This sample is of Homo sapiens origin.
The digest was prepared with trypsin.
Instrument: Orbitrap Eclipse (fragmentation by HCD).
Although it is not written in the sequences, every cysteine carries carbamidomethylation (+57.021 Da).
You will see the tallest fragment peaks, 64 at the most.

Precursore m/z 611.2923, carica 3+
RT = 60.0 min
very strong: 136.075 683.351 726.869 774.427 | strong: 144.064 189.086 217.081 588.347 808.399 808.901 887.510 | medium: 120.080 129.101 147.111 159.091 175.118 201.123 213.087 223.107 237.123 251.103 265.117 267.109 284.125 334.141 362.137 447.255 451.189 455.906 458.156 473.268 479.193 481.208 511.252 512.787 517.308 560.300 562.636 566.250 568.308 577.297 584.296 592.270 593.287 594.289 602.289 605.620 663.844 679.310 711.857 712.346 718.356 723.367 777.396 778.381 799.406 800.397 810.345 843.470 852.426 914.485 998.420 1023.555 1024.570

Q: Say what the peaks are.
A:
* 175.118 = y1+
* 517.308 = y4+
* 588.347 = y5+
* 774.427 = y6+
* 887.510 = y7+
* 1024.570 = y8+
* 512.787 = y8++
* 683.351 = y11++
* 726.869 = y12++
* 808.399 = y13++
* 217.081 = b2+
* 568.308 = y9-H2O++
* 718.356 = y12-NH3++
* 362.137 = b3-H2O+
* 189.086 = a2+
* 605.620 = precursor-NH3+++
* 213.087 = int PD
* 223.107 = int YS-CO
* 237.123 = int TY-CO
* 251.103 = int YS
* 265.117 = int TY
* 267.109 = int EH
* 592.270 = int PDEHL
* 136.075 = imm. Y
* 159.091 = imm. W
* 808.901 = y13++ 13C

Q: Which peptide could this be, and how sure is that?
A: DTYSPDEHLWATLQR [confident, 99%]